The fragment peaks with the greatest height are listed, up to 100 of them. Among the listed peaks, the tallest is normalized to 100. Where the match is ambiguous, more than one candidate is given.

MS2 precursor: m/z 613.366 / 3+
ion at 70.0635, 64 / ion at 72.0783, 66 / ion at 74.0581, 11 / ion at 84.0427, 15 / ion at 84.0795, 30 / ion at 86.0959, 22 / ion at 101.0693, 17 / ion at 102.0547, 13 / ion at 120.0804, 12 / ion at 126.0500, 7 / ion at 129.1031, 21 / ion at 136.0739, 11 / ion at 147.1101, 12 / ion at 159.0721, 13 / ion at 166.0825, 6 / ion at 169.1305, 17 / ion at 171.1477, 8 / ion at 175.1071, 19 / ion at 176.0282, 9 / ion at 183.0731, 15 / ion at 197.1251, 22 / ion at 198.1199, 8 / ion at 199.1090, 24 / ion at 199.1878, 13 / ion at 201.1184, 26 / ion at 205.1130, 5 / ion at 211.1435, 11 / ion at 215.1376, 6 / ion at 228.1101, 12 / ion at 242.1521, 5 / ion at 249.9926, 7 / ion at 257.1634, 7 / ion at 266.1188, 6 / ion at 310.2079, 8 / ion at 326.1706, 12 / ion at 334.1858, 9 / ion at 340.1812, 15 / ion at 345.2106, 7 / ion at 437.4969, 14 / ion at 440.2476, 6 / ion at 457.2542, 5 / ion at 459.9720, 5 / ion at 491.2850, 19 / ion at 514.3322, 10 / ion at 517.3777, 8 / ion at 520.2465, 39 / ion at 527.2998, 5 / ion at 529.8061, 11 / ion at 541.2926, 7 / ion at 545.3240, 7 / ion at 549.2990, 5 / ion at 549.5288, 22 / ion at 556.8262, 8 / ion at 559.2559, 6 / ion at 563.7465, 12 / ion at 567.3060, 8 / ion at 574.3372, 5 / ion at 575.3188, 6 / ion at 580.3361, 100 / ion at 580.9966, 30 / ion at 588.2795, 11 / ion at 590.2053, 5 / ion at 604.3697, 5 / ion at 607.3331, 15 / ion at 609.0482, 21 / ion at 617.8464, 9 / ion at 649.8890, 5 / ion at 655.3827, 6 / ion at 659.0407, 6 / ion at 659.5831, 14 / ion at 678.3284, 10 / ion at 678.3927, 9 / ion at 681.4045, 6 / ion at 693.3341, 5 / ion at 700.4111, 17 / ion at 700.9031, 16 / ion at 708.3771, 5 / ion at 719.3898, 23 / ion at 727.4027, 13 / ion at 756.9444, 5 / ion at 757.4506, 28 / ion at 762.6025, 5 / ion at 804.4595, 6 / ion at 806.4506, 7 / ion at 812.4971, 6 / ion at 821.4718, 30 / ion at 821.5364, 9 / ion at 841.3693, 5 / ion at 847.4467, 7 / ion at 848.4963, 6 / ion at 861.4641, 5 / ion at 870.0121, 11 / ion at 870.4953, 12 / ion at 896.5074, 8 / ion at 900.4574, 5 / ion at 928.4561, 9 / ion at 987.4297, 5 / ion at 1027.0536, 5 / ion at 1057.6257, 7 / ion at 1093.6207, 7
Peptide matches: {"VPEITLQPIKDISGTVK": "high"}
Mods: none | Elemental formula: C83H144N20O26 | Calculated monoisotopic mass: 1837.0561 Da | Bonds covered: 10 of 16 | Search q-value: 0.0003 | From protein: 3-phosphoshikimate 1-carboxyvinyltransferase (L484_025581, W9RXC5) | Protein positions: 83-99 | Order not fixed by the main ion series: L6-Q7, P8-K10, S13-V16
Fragment ions: [(70.0635, "imm. P"), (72.0783, "imm. V"), (84.0795, "imm. K-17"), (86.0959, "imm. L/I"), (101.0693, "imm. Q"), (102.0547, "imm. E"), (129.1031, "y1-18"), (147.1101, "y1"), (169.1305, "a2"), (197.1251, "b2"), (326.1706, "b3"), (440.2476, "int. TLQP"), (491.2850, "y5"), (580.3361, "y16(3+)"), (604.3697, "y6"), (617.8464, "b11(2+)"), (649.8890, "y12(2+)"), (700.4111, "y13(2+)"), (719.3898, "y7"), (756.9444, "y14(2+)"), (821.4718, "y15(2+)"), (861.4641, "b8-17"), (870.0121, "y16(2+)"), (1057.6257, "y10")]

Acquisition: The sample under study is from Morus alba. Enzymatic digestion was performed using trypsin. Setup: 6550 iFunnel Q-TOF LC/MS, CID.